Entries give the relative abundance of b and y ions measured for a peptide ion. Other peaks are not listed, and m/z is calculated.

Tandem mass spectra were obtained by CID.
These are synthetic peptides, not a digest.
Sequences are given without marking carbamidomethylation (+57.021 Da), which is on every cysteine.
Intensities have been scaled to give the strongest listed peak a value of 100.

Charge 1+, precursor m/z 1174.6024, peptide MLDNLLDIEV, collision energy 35
474.202, 3.5% (b4)
587.286, 9.4% (b5)
588.324, 3.5% (y5)
700.370, 16.5% (b6)
701.408, 3.5% (y6)
815.451, 38.8% (y7)
928.481, 100.0% (b8)
1043.562, 2.4% (y9)
1057.523, 81.2% (b9)

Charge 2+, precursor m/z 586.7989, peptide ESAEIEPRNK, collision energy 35
261.156, 1.0% (y2)
288.119, 3.0% (b3)
417.257, 13.0% (y3)
443.243, 6.0% (y7++)
478.762, 27.0% (y8++)
513.746, 5.0% (b9++)
514.310, 100.0% (y4)
522.278, 24.0% (y9++)
530.246, 8.0% (b5)
643.352, 57.0% (y5)
659.288, 7.0% (b6)
756.436, 36.0% (y6)
885.479, 11.0% (y7)
912.442, 2.0% (b8)
956.516, 5.0% (y8)
1026.485, 6.0% (b9)
1043.548, 3.0% (y9)

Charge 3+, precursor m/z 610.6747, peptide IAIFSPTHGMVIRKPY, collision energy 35
185.128, 3.0% (b2)
279.134, 4.0% (y2)
298.213, 4.0% (b3)
462.751, 3.0% (b9++)
482.276, 1.0% (y8++)
532.313, 2.0% (b5)
550.805, 3.0% (y9++)
601.329, 4.0% (y10++)
649.856, 21.0% (y11++)
693.372, 43.0% (y12++)
766.906, 100.0% (y13++)
775.482, 12.0% (y6)
776.445, 9.0% (b14++)
823.448, 95.0% (y14++)
824.971, 16.0% (b15++)
858.966, 26.0% (y15++)

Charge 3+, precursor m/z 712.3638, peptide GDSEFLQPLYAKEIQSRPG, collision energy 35
260.088, 1.0% (b3)
329.193, 2.0% (y3)
389.130, 3.0% (b4)
416.225, 4.0% (y4)
457.756, 2.0% (y8++)
493.275, 8.0% (y9++)
536.199, 8.0% (b5)
544.284, 11.0% (y5)
574.807, 8.0% (y10++)
631.349, 12.0% (y11++)
649.283, 51.0% (b6)
657.368, 3.0% (y6)
675.340, 7.0% (b12++)
679.875, 56.0% (y12++)
739.862, 1.0% (b13++)
743.904, 41.0% (y13++)
777.341, 12.0% (b7)
786.410, 3.0% (y7)
796.404, 5.0% (b14++)
800.446, 94.0% (y14++)
860.433, 3.0% (b15++)
874.394, 100.0% (b8)
938.502, 16.0% (y16++)
982.018, 21.0% (y17++)
987.478, 2.0% (b9)
1150.542, 2.0% (b10)

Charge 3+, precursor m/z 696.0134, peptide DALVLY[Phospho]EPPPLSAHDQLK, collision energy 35
300.155, 16.0% (b3)
399.224, 16.0% (b4)
456.251, 1.0% (y8++)
512.308, 6.0% (b5)
553.304, 3.0% (y10++)
601.830, 26.0% (y11++)
640.341, 2.0% (y5)
666.351, 7.0% (y12++)
755.338, 3.0% (b6)
787.866, 45.0% (y13++)
798.410, 1.0% (y7)
844.408, 100.0% (y14++)
849.892, 2.0% (b15++)
884.380, 4.0% (b7)
893.942, 76.0% (y15++)
913.922, 5.0% (b16++)
950.484, 6.0% (y16++)
970.464, 2.0% (b17++)
1202.653, 3.0% (y11)

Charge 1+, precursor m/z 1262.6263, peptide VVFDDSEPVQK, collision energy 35
374.240, 1.0% (y3)
461.239, 1.0% (b4)
471.293, 100.0% (y4)
576.266, 7.0% (b5)
600.335, 3.0% (y5)
663.298, 2.0% (b6)
687.367, 35.0% (y6)
792.341, 12.0% (b7)
802.394, 28.0% (y7)
889.394, 5.0% (b8)
917.421, 9.0% (y8)
988.462, 9.0% (b9)
1064.490, 23.0% (y9)
1116.521, 6.0% (b10)
1163.558, 2.0% (y10)

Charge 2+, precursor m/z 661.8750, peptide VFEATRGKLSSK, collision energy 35
234.145, 17.0% (y2)
247.144, 31.0% (b2)
310.192, 4.0% (y6++)
321.177, 37.0% (y3)
352.690, 2.0% (b6++)
376.187, 26.0% (b3)
381.201, 4.0% (b7++)
388.243, 19.0% (y7++)
434.261, 49.0% (y4)
438.767, 11.0% (y8++)
445.248, 13.0% (b8++)
447.224, 9.0% (b4)
474.285, 37.0% (y9++)
501.790, 31.0% (b9++)
538.807, 58.0% (y10++)
545.306, 22.0% (b10++)
548.271, 64.0% (b5)
562.356, 59.0% (y5)
588.822, 85.0% (b11++)
612.341, 86.0% (y11++)
619.377, 98.0% (y6)
704.373, 24.0% (b6)
761.394, 23.0% (b7)
775.478, 23.0% (y7)
876.526, 35.0% (y8)
889.489, 92.0% (b8)
947.563, 38.0% (y9)
1002.573, 100.0% (b9)
1076.606, 74.0% (y10)
1089.605, 39.0% (b10)
1176.637, 39.0% (b11)
1223.674, 6.0% (y11)